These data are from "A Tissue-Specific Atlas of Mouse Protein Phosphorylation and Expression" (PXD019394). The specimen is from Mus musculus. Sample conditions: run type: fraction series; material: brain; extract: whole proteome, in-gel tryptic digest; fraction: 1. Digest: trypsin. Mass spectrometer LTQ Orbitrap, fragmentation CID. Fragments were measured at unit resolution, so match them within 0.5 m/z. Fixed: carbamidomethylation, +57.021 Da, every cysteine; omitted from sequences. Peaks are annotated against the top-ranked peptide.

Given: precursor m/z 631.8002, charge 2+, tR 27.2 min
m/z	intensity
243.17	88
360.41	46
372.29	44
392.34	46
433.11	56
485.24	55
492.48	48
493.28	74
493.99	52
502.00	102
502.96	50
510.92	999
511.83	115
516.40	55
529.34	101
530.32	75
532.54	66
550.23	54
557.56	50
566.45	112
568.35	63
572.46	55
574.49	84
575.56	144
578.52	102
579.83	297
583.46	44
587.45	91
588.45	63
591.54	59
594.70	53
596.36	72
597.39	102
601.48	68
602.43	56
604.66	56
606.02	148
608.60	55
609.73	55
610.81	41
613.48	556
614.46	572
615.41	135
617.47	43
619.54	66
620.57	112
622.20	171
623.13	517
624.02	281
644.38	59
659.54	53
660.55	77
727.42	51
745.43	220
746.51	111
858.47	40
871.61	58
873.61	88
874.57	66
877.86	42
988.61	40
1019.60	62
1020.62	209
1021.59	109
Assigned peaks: y4 (392.34), y5 +H (529.34), y6 +D (644.38), y7 +T (745.43), y8 +Q (873.61), y9 +F (1020.62), y9(2+) (510.92), y10(2+) +E (575.56), b2 +LE (243.17), b7 (871.61), y7-H2O (727.42), y9-H2O(2+) (502.00), y10-H2O(2+) (566.45), b3-H2O (372.29), precursor-H2O(2+) (623.13), y7 isotope (746.51), y9 isotope (1021.59)
Putative IDs:
- LEFQTDHSTGK, 90%
Mods: none
Molecular formula: C54H83N15O20
Organism: Mus musculus
Neutral mass: 1261.586 Da
Order taken from the database: S8-K11